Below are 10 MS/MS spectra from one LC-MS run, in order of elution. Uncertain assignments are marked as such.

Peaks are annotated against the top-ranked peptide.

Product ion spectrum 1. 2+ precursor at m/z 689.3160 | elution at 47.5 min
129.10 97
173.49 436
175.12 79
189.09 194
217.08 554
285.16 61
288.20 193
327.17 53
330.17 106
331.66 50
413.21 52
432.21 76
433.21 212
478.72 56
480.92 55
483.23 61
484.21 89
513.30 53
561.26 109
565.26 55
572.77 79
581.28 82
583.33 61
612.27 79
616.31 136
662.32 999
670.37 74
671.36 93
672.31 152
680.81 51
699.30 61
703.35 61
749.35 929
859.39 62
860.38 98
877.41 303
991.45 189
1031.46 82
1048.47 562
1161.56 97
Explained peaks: 175.12 (y1), 565.26 (y5), 662.32 (y6), 331.66 (y6++), 749.35 (y7), 877.41 (y8), 991.45 (y9), 1048.47 (y10), 1161.56 (y11), 581.28 (y11++), 217.08 (b2), 330.17 (b3), 860.38 (y8-NH3), 572.77 (y11-NH3++), 483.23 (b5-H2O), 484.21 (b5-NH3), 612.27 (b6-NH3), 699.30 (b7-NH3), 189.09 (a2), 680.81 (p-NH3++), 285.16 (int(LGN)), 413.21 (int(LGNQ))
Peptide: SELGNQSPS[Formyl]TSSR
Probability: 0.25
Runners-up: SELGNQSPSTS[Formyl]SR - 0.25; SELGNQSPSTSS[Formyl]R - 0.25; SELGNQSPST[Formyl]SSR - 0.10
Same sequence; the site is what is uncertain.
From protein: Torsin-1A-interacting protein 1 (TOR1AIP1, Q5JTV8)

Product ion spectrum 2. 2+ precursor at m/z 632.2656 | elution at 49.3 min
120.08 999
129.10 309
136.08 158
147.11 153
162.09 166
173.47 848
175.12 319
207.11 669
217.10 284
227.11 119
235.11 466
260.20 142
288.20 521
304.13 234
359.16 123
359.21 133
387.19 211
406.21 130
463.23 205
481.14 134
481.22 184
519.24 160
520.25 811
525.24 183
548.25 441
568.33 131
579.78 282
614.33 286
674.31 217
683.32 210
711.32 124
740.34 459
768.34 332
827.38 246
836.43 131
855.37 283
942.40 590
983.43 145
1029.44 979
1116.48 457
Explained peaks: 175.12 (y1), 406.21 (y4), 463.23 (y5), 520.25 (y6), 683.32 (y7), 740.34 (y8), 827.38 (y9), 942.40 (y10), 1029.44 (y11), 1116.48 (y12), 235.11 (b2), 217.10 (b2-H2O), 304.13 (b3-H2O), 207.11 (a2), 120.08 (imm(F)), 136.08 (imm(Y))
Peptide: FSSS[Formyl]SGYGGGSSR
Probability: 0.45
Runners-up: FSSSS[Formyl]GYGGGSSR - 0.40
Same sequence; the site is what is uncertain.
From protein: Keratin, type I cytoskeletal 9 (KRT9, P35527)

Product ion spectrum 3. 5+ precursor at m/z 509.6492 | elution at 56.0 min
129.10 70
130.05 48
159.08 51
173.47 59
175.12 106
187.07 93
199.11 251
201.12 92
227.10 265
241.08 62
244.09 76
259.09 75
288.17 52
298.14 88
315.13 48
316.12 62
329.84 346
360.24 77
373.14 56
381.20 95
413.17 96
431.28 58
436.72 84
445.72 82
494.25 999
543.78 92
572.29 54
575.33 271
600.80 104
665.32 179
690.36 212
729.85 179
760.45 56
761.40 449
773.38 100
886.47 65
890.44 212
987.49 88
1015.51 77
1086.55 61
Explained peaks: 175.12 (y1), 761.40 (y8), 381.20 (y8++), 890.44 (y9), 445.72 (y9++), 436.72 (y9-H2O++)
Peptide: AASAAAASAAAASAASGSPGPGEGSAGGEKR as its M+1 isotope
Probability: 0.55

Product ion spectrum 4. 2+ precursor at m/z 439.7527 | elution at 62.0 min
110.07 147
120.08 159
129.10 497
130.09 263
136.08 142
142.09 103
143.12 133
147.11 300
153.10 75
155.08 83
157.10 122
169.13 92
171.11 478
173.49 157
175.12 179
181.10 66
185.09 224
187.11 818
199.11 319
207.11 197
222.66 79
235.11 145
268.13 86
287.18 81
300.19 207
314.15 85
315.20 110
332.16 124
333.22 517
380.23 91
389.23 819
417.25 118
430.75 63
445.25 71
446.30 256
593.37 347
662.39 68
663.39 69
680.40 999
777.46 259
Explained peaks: 147.11 (y1), 333.22 (y2), 446.30 (y3), 593.37 (y4), 680.40 (y5), 777.46 (y6), 389.23 (y6++), 199.11 (b2), 129.10 (y1-H2O), 130.09 (y1-NH3), 315.20 (y2-H2O), 662.39 (y5-H2O), 380.23 (y6-H2O++), 181.10 (b2-H2O), 268.13 (b3-H2O), 171.11 (a2), 430.75 (p-H2O++), 157.10 (int(PS-CO)), 185.09 (int(PS)), 207.11 (int(SF-CO)), 235.11 (int(SF)), 300.19 (int(LK[Carboxymethyl])), 314.15 (int(PSF-H2O)), 332.16 (int(PSF)), 445.25 (int(PSFL)), 120.08 (imm(F))
Peptide: TPSFLK[Carboxymethyl]K
Probability: 0.75

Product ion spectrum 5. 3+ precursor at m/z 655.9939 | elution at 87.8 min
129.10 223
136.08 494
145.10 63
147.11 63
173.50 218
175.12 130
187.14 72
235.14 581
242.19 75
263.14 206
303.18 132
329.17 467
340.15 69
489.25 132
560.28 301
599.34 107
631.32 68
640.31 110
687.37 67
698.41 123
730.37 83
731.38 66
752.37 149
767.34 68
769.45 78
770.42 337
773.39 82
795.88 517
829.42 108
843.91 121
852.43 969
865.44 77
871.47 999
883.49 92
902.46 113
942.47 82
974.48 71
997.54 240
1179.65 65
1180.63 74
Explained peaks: 175.12 (y1), 730.37 (y6), 942.47 (y8), 631.32 (y10++), 752.37 (y12++), 795.88 (y13++), 852.43 (y14++), 263.14 (b2), 843.91 (y14-NH3++), 560.28 (b5-NH3), 687.37 (b6-H2O), 235.14 (a2), 136.08 (imm(Y))
Peptide: YVLSNQYRPDIS[Formyl]PTER
Probability: 0.30
Runners-up: YVLSNQYRPDISPT[Formyl]ER - 0.10
Same sequence; the site is what is uncertain.

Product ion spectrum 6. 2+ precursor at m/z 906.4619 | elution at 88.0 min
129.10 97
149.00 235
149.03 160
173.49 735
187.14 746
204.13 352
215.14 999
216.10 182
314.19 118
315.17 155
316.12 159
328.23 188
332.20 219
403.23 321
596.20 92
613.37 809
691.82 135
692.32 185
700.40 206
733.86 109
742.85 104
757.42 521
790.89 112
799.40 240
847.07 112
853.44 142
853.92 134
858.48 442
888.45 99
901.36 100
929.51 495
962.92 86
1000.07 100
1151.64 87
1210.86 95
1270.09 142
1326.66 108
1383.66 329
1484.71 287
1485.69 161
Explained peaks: 204.13 (y2), 332.20 (y3), 403.23 (y4), 613.37 (y6), 700.40 (y7), 757.42 (y8), 858.48 (y9), 929.51 (y10), 1326.66 (y15), 1383.66 (y16), 692.32 (y16++), 1484.71 (y17), 742.85 (y17++), 799.40 (y18++), 215.14 (b2), 328.23 (b3), 129.10 (y1-H2O), 314.19 (y3-H2O), 315.17 (y3-NH3), 733.86 (y17-H2O++), 790.89 (y18-NH3++), 187.14 (a2)
Peptide: TLLTGD[Dehydrated]GGGEATGSPLAQGK
Probability: 0.70
Runners-up: TLLTGDGGGE[Dehydrated]ATGSPLAQGK - 0.15
Same sequence; the site is what is uncertain.
From protein: Myosin phosphatase Rho-interacting protein (MPRIP, Q6WCQ1)

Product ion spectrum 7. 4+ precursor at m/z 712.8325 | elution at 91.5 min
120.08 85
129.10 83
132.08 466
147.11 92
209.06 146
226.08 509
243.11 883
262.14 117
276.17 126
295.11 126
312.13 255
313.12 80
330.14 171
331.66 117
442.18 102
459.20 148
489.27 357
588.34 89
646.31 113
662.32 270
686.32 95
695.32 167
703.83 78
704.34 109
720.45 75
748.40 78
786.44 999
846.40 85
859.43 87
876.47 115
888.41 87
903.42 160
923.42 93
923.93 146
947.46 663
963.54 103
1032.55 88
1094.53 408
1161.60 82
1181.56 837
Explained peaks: 276.17 (y2), 662.32 (y6), 331.66 (y6++), 846.40 (y8), 903.42 (y9), 923.42 (b16++), 120.08 (imm(F)), 923.93 (b16++ iso1)
Peptide: FEALDIEKAEHM[Oxidation]ETNAVGPSPSSDTR as its M+1 isotope
Probability: 0.55

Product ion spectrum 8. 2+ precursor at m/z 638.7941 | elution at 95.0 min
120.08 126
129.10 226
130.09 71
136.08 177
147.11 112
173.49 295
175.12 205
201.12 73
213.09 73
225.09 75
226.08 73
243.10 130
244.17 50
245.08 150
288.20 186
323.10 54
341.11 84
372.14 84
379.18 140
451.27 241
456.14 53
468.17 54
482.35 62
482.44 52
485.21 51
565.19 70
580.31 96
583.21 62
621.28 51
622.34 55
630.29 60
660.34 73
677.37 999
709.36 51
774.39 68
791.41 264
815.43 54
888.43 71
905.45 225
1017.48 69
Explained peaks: 175.12 (y1), 288.20 (y2), 451.27 (y3), 580.31 (y4), 677.37 (y5), 791.41 (y6), 905.45 (y7), 243.10 (b2), 372.14 (b3), 660.34 (y5-NH3), 774.39 (y6-NH3), 888.43 (y7-NH3), 1017.48 (y8-NH3), 225.09 (b2-H2O), 468.17 (b4-H2O), 583.21 (b5-NH3), 630.29 (p-NH3++), 245.08 (int(DE)), 136.08 (imm(Y))
Peptide: [Formyl]-VDENNPEYLR
Probability: 0.80

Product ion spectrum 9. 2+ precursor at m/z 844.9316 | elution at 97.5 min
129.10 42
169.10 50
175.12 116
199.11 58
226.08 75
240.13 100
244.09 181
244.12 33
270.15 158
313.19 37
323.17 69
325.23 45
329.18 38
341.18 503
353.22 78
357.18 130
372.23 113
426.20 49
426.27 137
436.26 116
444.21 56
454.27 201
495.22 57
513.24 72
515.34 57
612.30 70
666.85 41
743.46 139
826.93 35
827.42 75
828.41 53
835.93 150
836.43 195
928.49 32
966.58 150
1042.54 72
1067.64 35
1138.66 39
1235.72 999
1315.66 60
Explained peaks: 175.12 (y1), 515.34 (y4), 743.46 (y6), 666.85 (y12++), 244.09 (b2), 357.18 (b3), 444.21 (b4), 928.49 (y8-NH3), 1042.54 (y9-NH3), 1315.66 (y12-NH3), 226.08 (b2-H2O), 426.20 (b4-H2O), 513.24 (b5-H2O), 612.30 (b6-H2O), 329.18 (a3), 835.93 (p-H2O++), 836.43 (p-H2O++ iso1)
Peptide: [Formyl]-SQISSVNSDVEALRR
Probability: 0.40

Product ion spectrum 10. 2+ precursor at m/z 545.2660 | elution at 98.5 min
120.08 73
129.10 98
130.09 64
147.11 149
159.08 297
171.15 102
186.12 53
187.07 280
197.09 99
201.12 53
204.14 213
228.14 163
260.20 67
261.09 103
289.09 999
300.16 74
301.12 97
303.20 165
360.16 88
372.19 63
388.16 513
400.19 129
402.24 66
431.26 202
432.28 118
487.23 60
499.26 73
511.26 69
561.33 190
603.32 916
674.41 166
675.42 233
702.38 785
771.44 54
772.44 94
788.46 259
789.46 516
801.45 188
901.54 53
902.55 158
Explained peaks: 147.11 (y1), 204.14 (y2), 303.20 (y3), 431.26 (y5), 603.32 (y7), 702.38 (y8), 801.45 (y9), 289.09 (b2), 388.16 (b3), 487.23 (b4), 129.10 (y1-H2O), 130.09 (y1-NH3), 186.12 (y2-H2O), 261.09 (a2), 360.16 (a3), 228.14 (int(GAV)), 301.12 (int(GDGA))
Peptide: [Formyl]-C[Carboxymethyl]VVVGDGAVGK
Probability: 0.90
Modified residues: formylation on the N-terminus and carboxymethylation on C1
Elemental formula: C45H76N12O17S
Share of listed intensity explained: 60%
Bonds covered: 7 of 10

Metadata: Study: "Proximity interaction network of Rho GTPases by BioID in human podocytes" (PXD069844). Derived from Homo sapiens. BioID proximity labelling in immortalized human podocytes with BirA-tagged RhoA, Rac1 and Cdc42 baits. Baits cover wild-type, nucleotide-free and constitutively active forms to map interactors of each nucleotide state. The sample: material: immortalized podocytes, streptavidin pulldown; treatment: BioID bait Rac1; genotype: wild type. The peptides result from digestion with trypsin. Acquisition instrument: Orbitrap Fusion.